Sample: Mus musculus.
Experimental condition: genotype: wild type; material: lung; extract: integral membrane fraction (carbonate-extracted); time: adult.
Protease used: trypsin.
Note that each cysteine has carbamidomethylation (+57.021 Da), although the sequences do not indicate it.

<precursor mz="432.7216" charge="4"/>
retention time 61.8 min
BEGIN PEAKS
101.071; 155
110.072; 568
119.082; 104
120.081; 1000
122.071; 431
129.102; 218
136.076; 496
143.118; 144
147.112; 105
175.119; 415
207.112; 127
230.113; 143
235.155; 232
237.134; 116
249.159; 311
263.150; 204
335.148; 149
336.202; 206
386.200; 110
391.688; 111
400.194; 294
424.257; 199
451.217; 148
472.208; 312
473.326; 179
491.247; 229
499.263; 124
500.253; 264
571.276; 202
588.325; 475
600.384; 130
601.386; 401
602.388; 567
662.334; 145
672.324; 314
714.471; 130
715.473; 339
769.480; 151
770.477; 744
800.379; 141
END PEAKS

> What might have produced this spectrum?
VVHLGSSFTQTVHCR 0.99

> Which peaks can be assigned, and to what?
* 101.07 = immonium Q
* 110.07 = immonium H
* 120.08 = immonium F
* 175.12 = y1
* 335.15 = y2
* 336.20 = b3
* 391.69 = y6-H2O(2+)
* 451.22 = y7(2+)
* 472.21 = y3
* 571.28 = y4
* 672.32 = y5
* 800.38 = y6

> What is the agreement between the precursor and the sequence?
Using the theoretical m/z of 432.7216, one obtains an error of 0.0 ppm.